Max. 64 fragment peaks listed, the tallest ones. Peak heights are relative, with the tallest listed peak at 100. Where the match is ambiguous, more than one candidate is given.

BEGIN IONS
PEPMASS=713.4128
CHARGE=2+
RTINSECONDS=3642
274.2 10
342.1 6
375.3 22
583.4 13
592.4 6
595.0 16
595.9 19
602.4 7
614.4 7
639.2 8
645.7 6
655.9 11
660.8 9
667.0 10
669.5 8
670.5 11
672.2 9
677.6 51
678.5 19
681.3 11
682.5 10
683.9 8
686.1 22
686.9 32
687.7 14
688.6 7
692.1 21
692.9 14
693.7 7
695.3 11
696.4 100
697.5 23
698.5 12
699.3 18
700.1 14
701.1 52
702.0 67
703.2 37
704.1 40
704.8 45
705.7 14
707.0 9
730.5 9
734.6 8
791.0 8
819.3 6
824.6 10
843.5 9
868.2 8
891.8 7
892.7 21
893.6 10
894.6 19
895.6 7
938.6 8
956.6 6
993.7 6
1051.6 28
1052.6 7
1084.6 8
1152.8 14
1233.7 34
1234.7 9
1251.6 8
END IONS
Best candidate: ERIAEPNKLTVR (prob. 80%) or HVMLGISVTITVR (prob. 10%)
More than one sequence is compatible with the scan.
Peaks accounted for for the leading candidate: 274.2: y_2; 375.3: y_3; 730.5: y_6; 956.6: y_8; 696.4: b_6; 1051.6: b_9; 1152.8: b_10; 1251.6: b_11; 1233.7: b_11-H2O; 704.8: precursor-H2O++; 697.5: b_6 13C; 1052.6: b_9 13C

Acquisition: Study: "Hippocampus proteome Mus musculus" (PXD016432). Source organism: Mus musculus. The proteins had been digested by trypsin. Fragmentation was carried out by CID, with Orbitrap Fusion ETD as the instrument. Fragment tolerance: 0.5 m/z.